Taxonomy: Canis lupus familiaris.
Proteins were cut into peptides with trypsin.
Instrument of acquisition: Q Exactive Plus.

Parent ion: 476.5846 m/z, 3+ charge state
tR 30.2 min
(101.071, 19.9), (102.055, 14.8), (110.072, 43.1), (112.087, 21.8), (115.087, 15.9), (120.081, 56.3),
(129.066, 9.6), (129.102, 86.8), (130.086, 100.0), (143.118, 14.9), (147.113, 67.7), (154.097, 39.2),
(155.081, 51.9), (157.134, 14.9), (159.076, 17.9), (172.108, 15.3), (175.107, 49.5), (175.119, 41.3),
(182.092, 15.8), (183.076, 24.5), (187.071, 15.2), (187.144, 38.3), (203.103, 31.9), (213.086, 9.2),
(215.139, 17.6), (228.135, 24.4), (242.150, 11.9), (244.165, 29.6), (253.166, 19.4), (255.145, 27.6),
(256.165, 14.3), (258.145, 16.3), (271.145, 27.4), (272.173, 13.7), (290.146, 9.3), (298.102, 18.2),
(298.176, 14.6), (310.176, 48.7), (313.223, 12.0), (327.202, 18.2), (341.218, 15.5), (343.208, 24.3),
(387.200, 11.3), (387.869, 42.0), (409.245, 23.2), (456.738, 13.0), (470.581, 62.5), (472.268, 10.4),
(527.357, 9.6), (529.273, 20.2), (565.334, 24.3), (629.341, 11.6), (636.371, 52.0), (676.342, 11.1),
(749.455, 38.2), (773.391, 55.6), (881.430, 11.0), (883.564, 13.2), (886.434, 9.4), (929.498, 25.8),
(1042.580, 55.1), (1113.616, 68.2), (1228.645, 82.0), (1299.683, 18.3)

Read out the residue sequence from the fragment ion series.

The neutral mass is 1426.732 Da for the 3+ precursor at m/z 476.5846.

Here is the y series, read from the C-terminus and starting from water plus a proton (19.018):
y1 175.119: +156.101 = R
y2 272.173: +97.054 = P
y3 343.208: +71.035 = A
y 529.273: +186.065 = tentatively W, or A + D, or E + G, order unknown
y 676.342: +147.069 = F
y 773.391: +97.049 = P
y 929.498: +156.107 = R
y 1042.580: +113.082 = L/I
y 1113.616: +71.036 = A
y 1228.645: +115.029 = D
y 1299.683: +71.038 = A
Step from the last y ion to MH+: 128.06 = Q

Together the steps give QADALRPF[186.065 Da]APR, with each open stretch written as its mass. L stands for leucine or isoleucine, which have the same mass.

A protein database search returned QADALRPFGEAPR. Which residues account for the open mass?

- GE: calculated 186.064, observed 186.065
Calculated mass 1426.732 Da; observed 1426.732 Da.

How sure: 99%
Interpreted peaks: 101.071 (a1) | 102.055 (imm(E)) | 112.087 (imm(R-17)) | 120.081 (imm(F)) | 172.108 (y3^2) | 175.119 (y1) | 182.092 (b2-18) | 183.076 (b2-17) | 255.145 (y2-17) | 272.173 (y2) | 298.102 (b3-17) | 343.208 (y3) | 387.200 (y7^2) | 456.738 (y8-17^2) | 470.581 (precursor-18^3) | 529.273 (y5) | 676.342 (y6) | 773.391 (y7) | 929.498 (y8) | 1042.580 (y9) | 1113.616 (y10) | 1228.645 (y11) | 1299.683 (y12)